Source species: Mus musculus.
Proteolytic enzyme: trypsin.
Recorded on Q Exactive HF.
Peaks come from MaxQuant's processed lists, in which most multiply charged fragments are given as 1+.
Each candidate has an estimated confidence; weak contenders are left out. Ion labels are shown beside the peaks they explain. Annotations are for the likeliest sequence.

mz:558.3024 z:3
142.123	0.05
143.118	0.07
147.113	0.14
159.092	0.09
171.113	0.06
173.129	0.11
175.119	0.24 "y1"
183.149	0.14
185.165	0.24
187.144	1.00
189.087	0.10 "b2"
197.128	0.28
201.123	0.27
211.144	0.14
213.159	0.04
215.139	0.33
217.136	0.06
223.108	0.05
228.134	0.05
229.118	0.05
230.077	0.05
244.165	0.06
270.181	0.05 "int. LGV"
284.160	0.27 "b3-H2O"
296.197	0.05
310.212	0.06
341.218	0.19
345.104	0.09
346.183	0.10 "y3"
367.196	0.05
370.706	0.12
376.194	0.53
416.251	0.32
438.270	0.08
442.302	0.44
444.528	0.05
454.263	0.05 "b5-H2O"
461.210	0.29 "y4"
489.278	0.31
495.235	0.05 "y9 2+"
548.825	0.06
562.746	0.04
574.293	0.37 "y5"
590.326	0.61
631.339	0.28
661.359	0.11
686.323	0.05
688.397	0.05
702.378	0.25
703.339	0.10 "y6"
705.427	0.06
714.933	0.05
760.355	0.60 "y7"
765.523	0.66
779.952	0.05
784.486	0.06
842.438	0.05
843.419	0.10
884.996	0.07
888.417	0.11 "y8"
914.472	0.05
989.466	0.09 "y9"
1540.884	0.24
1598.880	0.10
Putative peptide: STLLGVLTQGELDNGR (99%)
Monoisotopic mass: 1671.8792 Da; Explained intensity: 22%; Cleavages seen: 9 of 15; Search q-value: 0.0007; Species: Mus musculus; Neutral mass: 1671.885 Da; Order not fixed by the main ion series: S1-T2, L3-L7, N14-G15